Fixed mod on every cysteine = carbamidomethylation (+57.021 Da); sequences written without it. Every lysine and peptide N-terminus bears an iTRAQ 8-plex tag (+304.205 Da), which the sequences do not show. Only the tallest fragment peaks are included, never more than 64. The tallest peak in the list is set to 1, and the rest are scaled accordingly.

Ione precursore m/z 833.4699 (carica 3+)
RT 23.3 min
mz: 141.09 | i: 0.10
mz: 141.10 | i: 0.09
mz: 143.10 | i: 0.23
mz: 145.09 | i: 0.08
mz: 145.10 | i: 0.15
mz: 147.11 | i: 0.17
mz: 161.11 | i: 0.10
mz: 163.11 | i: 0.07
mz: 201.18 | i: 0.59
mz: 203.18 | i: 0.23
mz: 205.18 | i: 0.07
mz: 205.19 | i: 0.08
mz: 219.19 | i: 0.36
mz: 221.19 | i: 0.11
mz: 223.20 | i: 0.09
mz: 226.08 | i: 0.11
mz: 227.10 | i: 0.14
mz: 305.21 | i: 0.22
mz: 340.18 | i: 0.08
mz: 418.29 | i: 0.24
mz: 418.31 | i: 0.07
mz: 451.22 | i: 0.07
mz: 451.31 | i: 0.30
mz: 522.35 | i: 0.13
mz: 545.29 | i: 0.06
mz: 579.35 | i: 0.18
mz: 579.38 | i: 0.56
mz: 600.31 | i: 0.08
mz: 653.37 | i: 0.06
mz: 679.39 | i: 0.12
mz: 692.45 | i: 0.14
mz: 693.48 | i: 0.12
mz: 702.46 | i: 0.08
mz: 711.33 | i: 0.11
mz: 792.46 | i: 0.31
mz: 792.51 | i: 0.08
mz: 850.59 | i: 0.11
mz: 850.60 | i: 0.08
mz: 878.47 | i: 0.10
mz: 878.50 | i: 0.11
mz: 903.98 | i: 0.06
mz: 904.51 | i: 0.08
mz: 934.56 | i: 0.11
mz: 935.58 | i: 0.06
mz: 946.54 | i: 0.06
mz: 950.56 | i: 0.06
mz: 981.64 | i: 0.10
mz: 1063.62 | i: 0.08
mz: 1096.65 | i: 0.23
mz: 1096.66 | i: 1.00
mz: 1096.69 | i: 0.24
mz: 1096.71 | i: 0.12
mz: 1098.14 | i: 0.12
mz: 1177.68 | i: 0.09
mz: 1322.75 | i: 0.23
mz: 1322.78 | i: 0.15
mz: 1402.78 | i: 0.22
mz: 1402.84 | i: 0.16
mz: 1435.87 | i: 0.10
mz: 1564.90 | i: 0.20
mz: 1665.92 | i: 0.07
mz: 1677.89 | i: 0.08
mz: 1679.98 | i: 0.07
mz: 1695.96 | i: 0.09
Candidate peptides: {"LKMDPELENQIGAK": 0.99}
Modifications: only the fixed ones; Share of listed intensity explained: 37%; Backbone bonds with an ion: 11 of 13; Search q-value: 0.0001; Species: Arachis hypogaea; Order not shown by the fragments: L1-K2, N9-Q10
Labelled peaks: 1096.66 is b4; 579.38 is y3; 451.31 is y1; 1322.75 is b6; 305.21 is intact tag; 1402.78 is y10; 1564.90 is b8; 692.45 is y4; 522.35 is y2; 711.33 is internal PELENQ; 934.56 is y6; 850.59 is b2; 1435.87 is b7; 981.64 is b3; 1063.62 is y7; 653.37 is y9^2; 903.98 is b10^2

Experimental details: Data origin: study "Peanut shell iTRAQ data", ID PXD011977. The sample under study is from Arachis hypogaea. Sample details: run type: fraction series; material: shell; extract: high-pH reversed-phase peptide fraction; itraq channels: mixed treatment conditions. Digestion: trypsin. Measured on TripleTOF 5600.